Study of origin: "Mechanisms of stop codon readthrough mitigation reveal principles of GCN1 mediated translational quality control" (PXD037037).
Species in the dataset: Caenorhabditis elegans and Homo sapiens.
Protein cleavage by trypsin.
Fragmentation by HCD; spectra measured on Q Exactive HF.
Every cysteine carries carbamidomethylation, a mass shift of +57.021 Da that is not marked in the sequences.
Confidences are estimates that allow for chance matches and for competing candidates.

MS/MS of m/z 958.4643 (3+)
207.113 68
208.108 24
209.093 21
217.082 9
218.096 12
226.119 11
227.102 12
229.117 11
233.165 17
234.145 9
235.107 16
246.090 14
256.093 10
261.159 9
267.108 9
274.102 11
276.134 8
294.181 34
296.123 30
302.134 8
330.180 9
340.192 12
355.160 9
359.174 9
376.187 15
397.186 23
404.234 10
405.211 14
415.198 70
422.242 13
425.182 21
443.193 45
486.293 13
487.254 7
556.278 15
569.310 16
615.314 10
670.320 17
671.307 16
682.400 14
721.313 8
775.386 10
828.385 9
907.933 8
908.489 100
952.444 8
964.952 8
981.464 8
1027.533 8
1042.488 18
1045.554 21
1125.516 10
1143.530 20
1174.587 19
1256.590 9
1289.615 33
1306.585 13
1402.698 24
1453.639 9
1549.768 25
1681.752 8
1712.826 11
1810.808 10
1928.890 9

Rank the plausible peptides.
QPSFLDASVDTYFIDEHPELFQFK
Conf.: 99%

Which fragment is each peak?
| m/z | ion |
|---|---|
| 207.113 | int(SF-CO) |
| 208.108 | b2-H2O+ |
| 209.093 | b2-NH3+ |
| 217.082 | int(DT) |
| 226.119 | b2+ |
| 227.102 | int(PE) |
| 229.117 | int(LD) |
| 233.165 | int(FL-CO) |
| 235.107 | int(SF) |
| 256.093 | int(DAS-H2O) |
| 261.159 | int(FL) |
| 267.108 | int(EH) |
| 274.102 | int(DAS) |
| 276.134 | int(FQ) |
| 294.181 | y2+ |
| 296.123 | b3-NH3+ |
| 302.134 | int(SVD) |
| 376.187 | int(FLD) |
| 405.211 | y3-NH3+ |
| 422.242 | y3+ |
| 443.193 | b4-NH3+ |
| 487.254 | int(PELF) |
| 556.278 | b5-NH3+ |
| 569.310 | y4+ |
| 615.314 | int(PELFQ) |
| 670.320 | b6-H2O+ |
| 671.307 | b6-NH3+ |
| 682.400 | y5+ |
| 775.386 | y12++ |
| 828.385 | b8-H2O+ |
| 908.489 | y7+ |
| 952.444 | parent-H2O+++ |
| 964.952 | y15++ |
| 1027.533 | y8-H2O+ |
| 1042.488 | b10-H2O+ |
| 1045.554 | y8+ |
| 1143.530 | b11-H2O+ |
| 1174.587 | y9+ |
| 1289.615 | y10+ |
| 1306.585 | b12-H2O+ |
| 1402.698 | y11+ |
| 1453.639 | b13-H2O+ |
| 1549.768 | y12+ |
| 1681.752 | b15-H2O+ |
| 1712.826 | y13+ |
| 1810.808 | b16-H2O+ |
| 1928.890 | y15+ |

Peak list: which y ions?
y2, y3, y4, y5, y7, y8, y9, y10, y11, y12, y13 and y15.

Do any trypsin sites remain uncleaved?
It has none.

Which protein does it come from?
Pyruvate carboxylase 1 (pyc-1, O17732, Caenorhabditis elegans), residues 463 to 486.